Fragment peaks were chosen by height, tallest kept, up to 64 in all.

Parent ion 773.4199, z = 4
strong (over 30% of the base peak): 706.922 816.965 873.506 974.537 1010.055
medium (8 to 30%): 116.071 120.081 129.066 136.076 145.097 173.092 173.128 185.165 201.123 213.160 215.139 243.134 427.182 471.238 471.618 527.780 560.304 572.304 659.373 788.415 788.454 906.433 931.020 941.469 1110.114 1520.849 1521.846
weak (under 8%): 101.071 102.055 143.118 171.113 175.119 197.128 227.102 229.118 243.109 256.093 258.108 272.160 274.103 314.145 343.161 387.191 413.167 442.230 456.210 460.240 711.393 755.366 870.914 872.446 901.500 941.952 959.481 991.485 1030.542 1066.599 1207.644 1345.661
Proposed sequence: TATSVNQAVSIASDIGYPVLVRPSYVLGGR
Probability: 0.90
Molecular formula: C137H224N38O43; Calculated mass: 3089.6509 Da; Mass error: -0.1 ppm; Explained intensity: 73%; Backbone bonds with an ion: 12 of 29; Order taken from the database: T1-A2, T3-V5, N6-V9, P18-G29
Ions assigned: 175.12 [y1], 706.92 [y13(2+)], 471.62 [y13(3+)], 788.45 [y14(2+)], 816.97 [y15(2+)], 873.51 [y16(2+)], 931.02 [y17(2+)], 974.54 [y18(2+)], 1010.06 [y19(2+)], 1066.60 [y20(2+)], 1110.11 [y21(2+)], 173.09 [b2], 460.24 [b5], 872.45 [b9], 959.48 [b10], 1345.66 [b14], 343.16 [b4-18], 442.23 [b5-18], 755.37 [b8-18], 941.47 [b10-18], 145.10 [a2], 143.12 [int AV-28], 171.11 [int AV], 173.13 [int SI-28], 185.17 [int VL-28], 197.13 [int PV], 201.12 [int SI], 213.16 [int VL], 229.12 [int DI], 243.11 [int NQ], 256.09 [int ASD-18], 272.16 [int SIA], 274.10 [int ASD], 314.15 [int NQA], 560.30 [int PSYVL], 101.07 [immonium Q], 136.08 [immonium Y]

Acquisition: The sample was prepared from Bacillus subtilis subsp. subtilis str. 168. Whole-cell crosslinking mass spectrometry maps protein-protein interactions in Bacillus subtilis. Cells were crosslinked in suspension with the cleavable crosslinker DSSO, lysed, and this dataset covers the cell debris (insoluble) proteome, digested, enriched and fractionated by strong cation exchange and peptide size exclusion chromatography. Interactions were used to validate AlphaFold-Multimer structural models. Conditions of this sample: strain: 168; material: cell debris (insoluble fraction); treatment: in-cell crosslinking with DSSO; fraction: SCX 2, SEC 6. Protease used: trypsin. Acquisition was done on Q Exactive HF.